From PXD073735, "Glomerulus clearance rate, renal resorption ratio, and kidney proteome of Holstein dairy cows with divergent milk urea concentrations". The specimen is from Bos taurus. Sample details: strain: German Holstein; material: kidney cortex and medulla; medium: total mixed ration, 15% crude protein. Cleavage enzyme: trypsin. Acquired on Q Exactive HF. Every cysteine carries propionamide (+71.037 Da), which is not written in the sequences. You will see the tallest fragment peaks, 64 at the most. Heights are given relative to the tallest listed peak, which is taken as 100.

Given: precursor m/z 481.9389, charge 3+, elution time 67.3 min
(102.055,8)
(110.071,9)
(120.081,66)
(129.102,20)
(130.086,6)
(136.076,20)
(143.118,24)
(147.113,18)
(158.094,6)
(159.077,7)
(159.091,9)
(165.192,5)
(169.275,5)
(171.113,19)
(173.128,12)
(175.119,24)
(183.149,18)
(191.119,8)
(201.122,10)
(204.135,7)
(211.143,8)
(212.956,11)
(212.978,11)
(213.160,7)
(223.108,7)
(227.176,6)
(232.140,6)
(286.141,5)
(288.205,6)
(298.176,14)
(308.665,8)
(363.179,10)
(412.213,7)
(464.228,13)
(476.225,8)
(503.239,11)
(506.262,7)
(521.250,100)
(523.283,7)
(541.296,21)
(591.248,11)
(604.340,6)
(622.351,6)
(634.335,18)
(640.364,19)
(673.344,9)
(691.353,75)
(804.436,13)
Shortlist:
1. PISSVGVLGLGTMGR (firm)
Mods: none | Monoisotopic mass: 1442.7915 Da | Precursor error: +2.3 ppm | Share of listed intensity explained: 64% | Cleavages seen: 11 of 14 | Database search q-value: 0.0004 | From protein: Peroxisomal bifunctional enzyme (EHHADH, A0AAA9SND8) | Location: 296-310 | Taxon: Bos taurus | Residues whose order the peaks leave open: P1-I2, S4-G6
Fragment assignments:
(102.055,8) "unassigned"
(110.071,9) "unassigned"
(120.081,66) "unassigned"
(129.102,20) "unassigned"
(130.086,6) "unassigned"
(136.076,20) "unassigned"
(143.118,24) "internal LG-CO"
(147.113,18) "unassigned"
(158.094,6) "y1-NH3"
(159.077,7) "internal GT"
(159.091,9) "unassigned"
(165.192,5) "unassigned"
(169.275,5) "unassigned"
(171.113,19) "internal LG"
(173.128,12) "internal IS-CO"
(175.119,24) "y1"
(183.149,18) "a2"
(191.119,8) "unassigned"
(201.122,10) "internal IS"
(204.135,7) "unassigned"
(211.143,8) "b2"
(212.956,11) "unassigned"
(212.978,11) "unassigned"
(213.160,7) "internal VL"
(223.108,7) "unassigned"
(227.176,6) "unassigned"
(232.140,6) "y2"
(286.141,5) "unassigned"
(288.205,6) "unassigned"
(298.176,14) "b3"
(308.665,8) "y6-H2O++"
(363.179,10) "y3"
(412.213,7) "unassigned"
(464.228,13) "y4"
(476.225,8) "unassigned"
(503.239,11) "y5-H2O"
(506.262,7) "unassigned"
(521.250,100) "y5"
(523.283,7) "b6-H2O"
(541.296,21) "b6"
(591.248,11) "unassigned"
(604.340,6) "unassigned"
(622.351,6) "b7-H2O"
(634.335,18) "y6"
(640.364,19) "b7"
(673.344,9) "y7-H2O"
(691.353,75) "y7"
(804.436,13) "y8"